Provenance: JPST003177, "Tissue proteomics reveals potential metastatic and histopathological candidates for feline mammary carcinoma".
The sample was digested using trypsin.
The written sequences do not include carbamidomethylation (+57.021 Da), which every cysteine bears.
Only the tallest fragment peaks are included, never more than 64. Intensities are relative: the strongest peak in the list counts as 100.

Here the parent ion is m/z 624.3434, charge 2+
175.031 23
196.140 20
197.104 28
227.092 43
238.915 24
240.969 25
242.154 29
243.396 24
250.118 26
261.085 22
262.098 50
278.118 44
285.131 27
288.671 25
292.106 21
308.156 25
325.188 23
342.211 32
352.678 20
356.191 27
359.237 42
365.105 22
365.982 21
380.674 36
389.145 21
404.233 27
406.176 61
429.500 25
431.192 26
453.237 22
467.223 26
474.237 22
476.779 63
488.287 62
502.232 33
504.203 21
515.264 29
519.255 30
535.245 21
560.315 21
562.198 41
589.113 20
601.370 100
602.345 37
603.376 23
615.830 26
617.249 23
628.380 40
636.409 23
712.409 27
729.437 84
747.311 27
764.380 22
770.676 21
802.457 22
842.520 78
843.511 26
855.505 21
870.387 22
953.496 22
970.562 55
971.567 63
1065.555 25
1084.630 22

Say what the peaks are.
242.154 is int. QL, 250.118 is a2, 261.085 is b2-NH3, 278.118 is b2, 342.211 is y3-NH3, 359.237 is y3, 389.145 is b3-NH3, 406.176 is b3, 476.779 is y8-H2O 2+, 488.287 is y4, 502.232 is b4-NH3, 519.255 is b4, 601.370 is y5, 615.830 is precursor-NH3 2+, 712.409 is y6-NH3, 729.437 is y6, 842.520 is y7, 970.562 is y8, 971.567 is y8 isotope, 1084.630 is y9

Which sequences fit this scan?
- YNQLQLEALR 0.99

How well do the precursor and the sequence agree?
Referenced to the computed m/z of 624.3408, the error is +4.2 ppm.